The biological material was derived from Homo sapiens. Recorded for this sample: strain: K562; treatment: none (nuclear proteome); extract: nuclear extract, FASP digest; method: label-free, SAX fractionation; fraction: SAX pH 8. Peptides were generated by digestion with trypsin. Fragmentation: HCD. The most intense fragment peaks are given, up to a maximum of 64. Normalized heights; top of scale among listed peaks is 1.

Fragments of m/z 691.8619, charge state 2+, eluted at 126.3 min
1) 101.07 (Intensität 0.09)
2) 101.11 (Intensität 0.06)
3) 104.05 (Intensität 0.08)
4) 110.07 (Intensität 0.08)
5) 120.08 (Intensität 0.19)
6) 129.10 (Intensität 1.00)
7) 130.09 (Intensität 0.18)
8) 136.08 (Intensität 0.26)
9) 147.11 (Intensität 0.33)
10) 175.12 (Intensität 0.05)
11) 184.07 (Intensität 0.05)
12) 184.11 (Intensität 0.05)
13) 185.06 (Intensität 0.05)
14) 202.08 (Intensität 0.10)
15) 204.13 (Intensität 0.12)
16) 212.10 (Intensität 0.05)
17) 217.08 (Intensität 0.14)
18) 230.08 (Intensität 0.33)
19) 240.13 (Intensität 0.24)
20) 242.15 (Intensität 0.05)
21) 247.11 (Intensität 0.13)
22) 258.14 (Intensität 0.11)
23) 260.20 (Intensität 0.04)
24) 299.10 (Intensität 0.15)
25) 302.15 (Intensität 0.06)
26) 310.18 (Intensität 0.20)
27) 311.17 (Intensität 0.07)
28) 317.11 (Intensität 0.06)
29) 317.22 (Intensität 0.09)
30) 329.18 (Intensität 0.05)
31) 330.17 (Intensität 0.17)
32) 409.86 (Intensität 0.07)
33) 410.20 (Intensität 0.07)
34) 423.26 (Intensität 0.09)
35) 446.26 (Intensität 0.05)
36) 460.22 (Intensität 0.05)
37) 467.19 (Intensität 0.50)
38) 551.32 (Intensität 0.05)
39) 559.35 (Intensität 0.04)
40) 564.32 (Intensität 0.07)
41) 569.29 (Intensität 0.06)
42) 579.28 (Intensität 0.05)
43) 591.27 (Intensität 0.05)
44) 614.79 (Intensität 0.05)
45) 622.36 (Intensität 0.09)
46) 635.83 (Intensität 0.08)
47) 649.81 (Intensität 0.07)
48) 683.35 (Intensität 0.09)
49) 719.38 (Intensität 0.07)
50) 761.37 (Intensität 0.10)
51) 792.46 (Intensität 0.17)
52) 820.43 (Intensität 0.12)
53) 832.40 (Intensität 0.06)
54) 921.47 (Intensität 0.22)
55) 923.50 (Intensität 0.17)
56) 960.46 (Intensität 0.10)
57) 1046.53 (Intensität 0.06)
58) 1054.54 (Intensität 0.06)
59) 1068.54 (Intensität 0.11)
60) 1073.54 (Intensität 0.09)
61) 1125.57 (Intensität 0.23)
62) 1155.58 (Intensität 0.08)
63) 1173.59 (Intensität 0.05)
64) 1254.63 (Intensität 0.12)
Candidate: KEAMMGLAQIYK (50%); or KEAMMGLAQLYK (50%)
Mass alone cannot separate the I and L versions.
Assignments, assuming the first: 147.11 is y1; 310.18 is y2; 423.26 is y3; 551.32 is y4; 622.36 is y5; 792.46 is y7; 923.50 is y8; 1054.54 is y9; 1125.57 is y10; 1254.63 is y11; 258.14 is b2; 329.18 is b3; 460.22 is b4; 591.27 is b5; 761.37 is b7; 832.40 is b8; 960.46 is b9; 1073.54 is b10; 129.10 is y1-H2O; 130.09 is y1-NH3; 240.13 is b2-H2O; 311.17 is b3-H2O; 101.11 is a1; 683.35 is parent-NH3^2; 242.15 is internal-GLA; 302.15 is internal-MGL; 101.07 is imm. Q; 104.05 is imm. M; 136.08 is imm. Y